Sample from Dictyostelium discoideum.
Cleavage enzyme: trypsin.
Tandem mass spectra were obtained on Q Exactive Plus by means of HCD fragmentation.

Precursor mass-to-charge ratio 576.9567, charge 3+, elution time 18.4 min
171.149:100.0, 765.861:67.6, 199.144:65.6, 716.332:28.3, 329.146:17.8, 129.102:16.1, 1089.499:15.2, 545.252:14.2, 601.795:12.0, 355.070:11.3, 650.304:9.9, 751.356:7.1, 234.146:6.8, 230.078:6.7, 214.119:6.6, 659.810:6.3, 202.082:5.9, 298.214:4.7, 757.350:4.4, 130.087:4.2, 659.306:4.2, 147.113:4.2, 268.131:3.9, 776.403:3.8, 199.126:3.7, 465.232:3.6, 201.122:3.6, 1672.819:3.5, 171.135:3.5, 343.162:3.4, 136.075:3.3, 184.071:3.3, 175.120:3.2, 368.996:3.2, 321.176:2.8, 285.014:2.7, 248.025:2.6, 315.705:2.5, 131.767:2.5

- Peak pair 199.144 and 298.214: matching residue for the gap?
  It works out to 99.070, which fits valine (V) (residue mass 99.068).

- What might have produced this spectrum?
  - VVVNDLGGSHTGQGSSSK (high)

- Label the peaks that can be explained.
  147.113 is y1 | 234.146 is y2 | 321.176 is y3 | 465.232 is y5 | 650.304 is y7 | 751.356 is y8 | 1089.499 is y12 | 545.252 is y12(2+) | 601.795 is y13(2+) | 659.306 is y14(2+) | 716.332 is y15(2+) | 765.861 is y16(2+) | 199.144 is b2 | 298.214 is b3 | 129.102 is y1-H2O | 130.087 is y1-NH3 | 757.350 is y16-NH3(2+) | 171.149 is a2 | 184.071 is internal GGS-H2O | 202.082 is internal GGS | 214.119 is internal VN | 230.078 is internal ND | 329.146 is internal VND | 343.162 is internal NDL | 659.810 is y14(2+) iso1

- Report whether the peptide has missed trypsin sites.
  None present.

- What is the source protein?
  Peroxisomal multifunctional enzyme A (mfeA, Q9NKW1), residues 34 to 51.

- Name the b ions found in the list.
  b2 and b3.

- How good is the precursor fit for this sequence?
  The theoretical m/z is 576.9552, which gives an error of +2.6 ppm.